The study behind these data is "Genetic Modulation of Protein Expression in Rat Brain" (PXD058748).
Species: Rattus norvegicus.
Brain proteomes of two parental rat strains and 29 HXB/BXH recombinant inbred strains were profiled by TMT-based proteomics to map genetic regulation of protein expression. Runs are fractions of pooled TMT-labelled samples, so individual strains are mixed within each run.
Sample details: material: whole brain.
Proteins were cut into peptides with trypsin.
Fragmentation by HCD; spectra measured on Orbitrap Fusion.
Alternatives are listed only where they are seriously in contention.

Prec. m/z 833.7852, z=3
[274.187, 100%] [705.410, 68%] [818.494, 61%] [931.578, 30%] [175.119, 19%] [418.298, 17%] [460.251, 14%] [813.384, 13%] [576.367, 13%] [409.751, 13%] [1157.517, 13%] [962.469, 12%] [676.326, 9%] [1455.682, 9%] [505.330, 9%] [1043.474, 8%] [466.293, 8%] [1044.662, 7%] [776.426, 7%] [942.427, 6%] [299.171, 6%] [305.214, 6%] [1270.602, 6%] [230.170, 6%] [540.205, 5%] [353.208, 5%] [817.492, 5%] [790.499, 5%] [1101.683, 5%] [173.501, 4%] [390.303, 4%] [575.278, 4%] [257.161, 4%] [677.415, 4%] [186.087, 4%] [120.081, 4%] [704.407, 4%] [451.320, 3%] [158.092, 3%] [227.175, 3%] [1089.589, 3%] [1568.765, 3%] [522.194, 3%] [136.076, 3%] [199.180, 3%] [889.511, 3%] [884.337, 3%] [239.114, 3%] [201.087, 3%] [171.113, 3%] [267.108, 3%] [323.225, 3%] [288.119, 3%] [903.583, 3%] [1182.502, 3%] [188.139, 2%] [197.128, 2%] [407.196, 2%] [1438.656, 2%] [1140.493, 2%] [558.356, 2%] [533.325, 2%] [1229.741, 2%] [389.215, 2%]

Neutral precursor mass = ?
The neutral mass is 2498.334 Da, from (m/z − 1.00728) × 3.

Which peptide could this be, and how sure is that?
[TMTpro]-LSAELLLGQLNTEHTDADVR, firm

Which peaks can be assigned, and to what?
y1-17 (158.092) | int(LG) (171.113) | y1 (175.119) | int(GQ) (186.087) | int(LL-28) (199.180) | int(AE) (201.087) | int(LL) (227.175) | int(HT) (239.114) | y2-17 (257.161) | int(EH) (267.108) | y2 (274.187) | int(SAE) (288.119) | int(LGQ) (299.171) | cleaved tag (305.214) | y3 (389.215) | a1 (390.303) | y7^2 (407.196) | b1 (418.298) | y4 (460.251) | b2 (505.330) | b3-18 (558.356) | y5 (575.278) | b3 (576.367) | y6 (676.326) | a4 (677.415) | b4 (705.410) | a5 (790.499) | y7 (813.384) | b5 (818.494) | a6 (903.583) | b6 (931.578) | y8 (942.427) | y9 (1043.474) | b7 (1044.662) | b8 (1101.683) | y10-17 (1140.493) | y10 (1157.517) | b9 (1229.741) | y11 (1270.602) | y13-17 (1438.656) | y13 (1455.682) | y14 (1568.765)

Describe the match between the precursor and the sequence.
theoretical_mz=833.7840; error=+1.5 ppm.

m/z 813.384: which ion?
m/z 813.384 = y7; the last 7 residues (HTDADVR), charge 1+.